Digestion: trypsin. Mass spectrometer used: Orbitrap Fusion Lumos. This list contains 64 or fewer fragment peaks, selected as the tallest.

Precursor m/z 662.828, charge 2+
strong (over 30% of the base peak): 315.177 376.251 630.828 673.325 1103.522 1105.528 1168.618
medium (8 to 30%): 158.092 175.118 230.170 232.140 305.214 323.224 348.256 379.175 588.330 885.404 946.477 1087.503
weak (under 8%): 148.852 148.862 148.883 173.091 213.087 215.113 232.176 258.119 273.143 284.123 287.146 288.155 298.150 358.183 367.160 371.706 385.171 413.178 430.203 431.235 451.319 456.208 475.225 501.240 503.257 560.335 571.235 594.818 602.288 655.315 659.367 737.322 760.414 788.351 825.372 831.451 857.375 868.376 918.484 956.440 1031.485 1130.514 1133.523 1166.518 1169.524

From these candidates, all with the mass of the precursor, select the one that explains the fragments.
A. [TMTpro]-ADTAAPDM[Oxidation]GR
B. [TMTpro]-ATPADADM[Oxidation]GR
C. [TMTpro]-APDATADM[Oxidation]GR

C. Ion types: b and y; matched: 6 for A, 7 for B and 10 for C.

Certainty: 99%
Assignments:
  158.092 y1-17
  175.118 y1
  215.113 y2-17
  232.140 y2
  284.123 int PDA
  305.214 cleaved tag
  315.177 y3-64
  348.256 a1
  376.251 b1
  379.175 y3
  385.171 int PDAT
  430.203 y4-64
  456.208 int PDATA
  501.240 y5-64
  560.335 a3
  571.235 int PDATAD
  588.330 b3
  602.288 y6-64
  630.828 precursor-64^2
  659.367 b4
  673.325 y7-64
  737.322 y7
  760.414 b5
  788.351 y8-64
  831.451 b6
  885.404 y9-64
  918.484 a7
  946.477 b7